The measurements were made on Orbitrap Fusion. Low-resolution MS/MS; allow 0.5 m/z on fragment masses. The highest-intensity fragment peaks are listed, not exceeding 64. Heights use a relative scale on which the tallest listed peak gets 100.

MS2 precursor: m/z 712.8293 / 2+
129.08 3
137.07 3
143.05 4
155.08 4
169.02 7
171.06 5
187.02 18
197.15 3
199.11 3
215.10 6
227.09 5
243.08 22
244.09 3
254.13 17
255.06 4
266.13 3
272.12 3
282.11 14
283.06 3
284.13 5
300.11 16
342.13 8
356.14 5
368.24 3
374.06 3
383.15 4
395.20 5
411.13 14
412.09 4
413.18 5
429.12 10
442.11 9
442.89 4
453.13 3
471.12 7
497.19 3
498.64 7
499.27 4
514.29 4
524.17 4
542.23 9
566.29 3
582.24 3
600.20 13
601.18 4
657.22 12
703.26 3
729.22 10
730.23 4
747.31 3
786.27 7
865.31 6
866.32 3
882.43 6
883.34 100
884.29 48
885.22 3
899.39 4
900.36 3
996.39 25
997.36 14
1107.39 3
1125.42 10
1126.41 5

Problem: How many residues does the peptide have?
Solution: Length: 12 residues.

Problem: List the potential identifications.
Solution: EGLELPEDEEEK[Label:13C(6)15N(2)] (confidence 99%)

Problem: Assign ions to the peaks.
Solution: 137.07 (y(1)-H2O) | 155.08 (y(1)) | 169.02 (b(2)-H2O) | 187.02 (b(2)) | 266.13 (y(2)-H2O) | 272.12 (a(3)) | 282.11 (b(3)-H2O) | 284.13 (y(2)) | 300.11 (b(3)) | 395.20 (y(3)-H2O) | 411.13 (b(4)-H2O) | 413.18 (y(3)) | 429.12 (b(4)) | 442.11 (y(7)++) | 498.64 (y(8)++) | 514.29 (a(5)) | 542.23 (y(4) or b(5)) | 657.22 (y(5)) | 786.27 (y(6)) | 883.34 (y(7)) | 884.29 (y(7) iso1) | 996.39 (y(8)) | 997.36 (y(8) iso1) | 1107.39 (y(9)-H2O) | 1125.42 (y(9)) | 1126.41 (y(9) iso1)

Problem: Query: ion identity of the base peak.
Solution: m/z 883.34, ion y(7), the last 7 residues (PEDEEEK), charge 1+.

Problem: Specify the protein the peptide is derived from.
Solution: Putative heat shock protein HSP 90-alpha A5 (HSP90AA5P, Q58FG0), residues 232 to 243; it is shared, with other genes numbering 4.

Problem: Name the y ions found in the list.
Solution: y1, y2, y3, y5, y6, y7, y8 and y9.

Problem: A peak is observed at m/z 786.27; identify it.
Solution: The peak at m/z 786.27 is assigned to y(6), which represents the last 6 residues (EDEEEK), charge 1+.